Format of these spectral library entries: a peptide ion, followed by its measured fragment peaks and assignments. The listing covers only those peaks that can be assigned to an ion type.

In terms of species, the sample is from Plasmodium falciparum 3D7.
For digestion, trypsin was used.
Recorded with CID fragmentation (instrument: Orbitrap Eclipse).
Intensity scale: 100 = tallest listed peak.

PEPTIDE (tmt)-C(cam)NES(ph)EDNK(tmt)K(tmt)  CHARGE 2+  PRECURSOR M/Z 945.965
376.2753 8 y1
390.2006 6 b1
504.2442 11 b2
605.2930 10 a3
633.2864 33 b3
702.3075 12 b4-H3PO4
702.3817 6 y8-H3PO4²⁺
733.5356 6 y2
829.5657 24 y3-H2O
831.3510 11 b5-H3PO4
847.5758 100 y3
936.9636 6 p-H2O²⁺
962.6026 11 y4
1044.3525 26 b6
1073.6306 6 y5-H2O
1091.6439 8 y5
1160.6656 41 y6-H3PO4
1258.6421 6 y6
1289.7112 7 y7-H3PO4
1403.7483 10 y8-H3PO4
1417.6801 7 b8-H3PO4
Assignment confidence: 0.99

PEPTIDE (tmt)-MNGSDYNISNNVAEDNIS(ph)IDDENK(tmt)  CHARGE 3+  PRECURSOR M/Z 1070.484
376.2757 10 y1
490.3182 14 y2
619.3640 7 y3
734.3329 7 b5
734.3901 12 y4
787.3808 13 y12-H3PO4²⁺
800.8505 12 y11²⁺
831.4044 7 y5-H2O
836.3694 34 y12²⁺
849.4155 66 y5
885.9042 10 y13²⁺
897.3986 13 b6
942.9255 9 y14²⁺
962.4987 7 y6
994.4738 9 y16-H3PO4²⁺
1011.4411 19 b7
1043.4633 66 y16²⁺
1100.0049 7 y17²⁺
1124.5258 100 b8
1129.4982 77 y7
1144.6086 7 y8-H3PO4
1157.0264 8 y18²⁺
1211.5557 12 b9
1238.5485 6 y19²⁺
1242.5846 8 y8
1325.6011 15 b10
1356.6321 10 y9
1439.6447 10 b11
1471.6528 22 y10
1538.7122 52 b12
1573.7600 7 y12-H3PO4
1609.7495 19 b13
1671.7317 15 y12
1738.7893 12 b14
1853.8214 8 b15
Assignment confidence: 0.99